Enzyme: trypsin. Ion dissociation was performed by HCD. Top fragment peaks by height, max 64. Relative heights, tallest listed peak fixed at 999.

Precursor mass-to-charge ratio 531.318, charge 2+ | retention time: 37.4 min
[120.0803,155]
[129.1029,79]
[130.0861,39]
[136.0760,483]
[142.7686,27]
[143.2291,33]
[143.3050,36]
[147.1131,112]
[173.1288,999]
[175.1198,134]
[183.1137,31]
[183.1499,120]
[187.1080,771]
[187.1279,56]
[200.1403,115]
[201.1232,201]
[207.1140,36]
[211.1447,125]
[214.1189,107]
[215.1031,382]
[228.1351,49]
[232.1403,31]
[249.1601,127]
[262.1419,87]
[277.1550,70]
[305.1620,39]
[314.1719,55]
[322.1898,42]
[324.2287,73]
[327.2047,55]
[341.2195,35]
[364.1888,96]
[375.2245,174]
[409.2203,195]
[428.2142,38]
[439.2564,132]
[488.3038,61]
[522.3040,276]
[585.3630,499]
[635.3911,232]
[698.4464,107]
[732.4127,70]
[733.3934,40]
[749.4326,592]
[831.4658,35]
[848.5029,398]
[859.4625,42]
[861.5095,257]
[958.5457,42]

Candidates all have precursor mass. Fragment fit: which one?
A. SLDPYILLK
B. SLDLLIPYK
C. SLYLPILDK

C

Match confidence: 99%
Fragment ions: y1-H2O at 129.1029, y1-NH3 at 130.0861, imm. Y at 136.0760, y1 at 147.1131, a2 at 173.1288, b2-H2O at 183.1137, LP-CO internal at 183.1499, b2 at 201.1232, LP internal at 211.1447, LY-CO internal at 249.1601, y2 at 262.1419, LY internal at 277.1550, LPI internal at 324.2287, b3 at 364.1888, y3 at 375.2245, PILD internal at 439.2564, y4 at 488.3038, y5 at 585.3630, y6 at 698.4464, y7 at 861.5095
Further peaks fit a co-eluting peptide: DVVNLLSFR [z=2] - y1 at 175.1198, b2 at 215.1031, b3 at 314.1719, y2 at 322.1898, y3 at 409.2203, b4 at 428.2142, y4 at 522.3040, y5 at 635.3911, y6 at 749.4326, y7 at 848.5029